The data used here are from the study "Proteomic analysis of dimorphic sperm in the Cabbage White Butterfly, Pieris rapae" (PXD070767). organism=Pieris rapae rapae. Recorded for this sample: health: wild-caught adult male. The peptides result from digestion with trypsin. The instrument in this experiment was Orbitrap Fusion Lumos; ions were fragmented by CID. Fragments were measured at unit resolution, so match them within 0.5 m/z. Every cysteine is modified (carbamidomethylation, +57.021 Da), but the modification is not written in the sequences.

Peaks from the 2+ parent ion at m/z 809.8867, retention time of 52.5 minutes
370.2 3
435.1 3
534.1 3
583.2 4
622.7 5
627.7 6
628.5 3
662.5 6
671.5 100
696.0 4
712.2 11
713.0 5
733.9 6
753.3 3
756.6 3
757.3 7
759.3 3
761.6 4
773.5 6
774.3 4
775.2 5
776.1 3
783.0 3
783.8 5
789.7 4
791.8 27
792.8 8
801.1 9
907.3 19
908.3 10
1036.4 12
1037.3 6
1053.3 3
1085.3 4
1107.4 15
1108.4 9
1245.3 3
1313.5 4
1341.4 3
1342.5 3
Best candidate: YNPHAEPLYNICK
Match probability: 0.99
Not ruled out: nothing close
Mods: only the fixed ones
Molecular formula: C73H107N19O21S
Calculated monoisotopic mass: 1617.7610 Da
Precursor mass error: -1.3 ppm
Matched intensity: 63%
Bonds covered: 6 of 12
Neutral mass: 1617.759 Da
Labelled peaks: y4 = 534.1 | y7 = 907.3 | y8 = 1036.4 | y9 = 1107.4 | y10^2 = 622.7 | y11 = 1341.4 | y11^2 = 671.5 | b5 = 583.2 | b6 = 712.2 | b9 = 1085.3 | precursor-H2O^2 = 801.1 | b6 M+1 = 713.0 | y7 M+1 = 908.3 | y8 M+1 = 1037.3 | y9 M+1 = 1108.4 | y11 M+1 = 1342.5